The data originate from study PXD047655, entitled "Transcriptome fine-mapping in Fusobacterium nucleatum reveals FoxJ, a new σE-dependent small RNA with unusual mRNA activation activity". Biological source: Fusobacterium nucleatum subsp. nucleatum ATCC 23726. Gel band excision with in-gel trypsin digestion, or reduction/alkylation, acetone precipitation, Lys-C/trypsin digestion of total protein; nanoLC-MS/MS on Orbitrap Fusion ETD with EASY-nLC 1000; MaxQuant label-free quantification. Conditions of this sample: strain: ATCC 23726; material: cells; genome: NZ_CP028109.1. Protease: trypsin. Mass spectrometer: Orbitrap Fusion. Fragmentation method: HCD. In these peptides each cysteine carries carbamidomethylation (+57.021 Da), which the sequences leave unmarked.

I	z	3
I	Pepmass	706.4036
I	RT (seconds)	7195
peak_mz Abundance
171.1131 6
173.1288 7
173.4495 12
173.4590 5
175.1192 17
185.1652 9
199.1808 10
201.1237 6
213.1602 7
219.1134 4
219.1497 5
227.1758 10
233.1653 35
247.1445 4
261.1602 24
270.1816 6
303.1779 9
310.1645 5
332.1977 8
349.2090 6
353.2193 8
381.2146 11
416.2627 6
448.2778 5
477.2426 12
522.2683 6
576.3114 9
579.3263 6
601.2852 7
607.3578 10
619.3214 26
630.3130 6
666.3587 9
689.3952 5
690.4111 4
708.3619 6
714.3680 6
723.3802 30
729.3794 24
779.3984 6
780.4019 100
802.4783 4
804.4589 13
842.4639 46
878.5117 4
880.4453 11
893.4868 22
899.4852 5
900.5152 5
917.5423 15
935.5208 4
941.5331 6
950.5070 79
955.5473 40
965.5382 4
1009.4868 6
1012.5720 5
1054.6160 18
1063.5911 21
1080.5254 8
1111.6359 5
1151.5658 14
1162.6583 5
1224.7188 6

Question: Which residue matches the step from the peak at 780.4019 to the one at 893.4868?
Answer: The interval measures 113.0849 and matches leucine or isoleucine (L/I), residue mass 113.0841.

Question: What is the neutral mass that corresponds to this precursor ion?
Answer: Using (m/z − 1.00728) × 3, the mass is 2116.189 Da.

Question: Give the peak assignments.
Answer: 175.1192: y1, 303.1779: y3, 416.2627: y4, 579.3263: y5, 666.3587: y6, 723.3802: y7, 780.4019: y8, 893.4868: y9, 950.5070: y10, 1063.5911: y11, 1162.6583: y12, 630.3130: b6, 729.3794: b7, 842.4639: b8, 955.5473: b9, 1054.6160: b10, 1224.7188: b12, 171.1131: int(IG), 185.1652: int(VL-28), 199.1808: int(LI-28), 213.1602: int(VL), 227.1758: int(LI), 270.1816: int(VIG)

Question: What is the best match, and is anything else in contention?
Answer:
- IKADSDVLIVIGIGGSYLGAR: firm, 99%

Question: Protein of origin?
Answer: Glucose-6-phosphate isomerase (pgi, Q8RHH5), residues 69 to 89.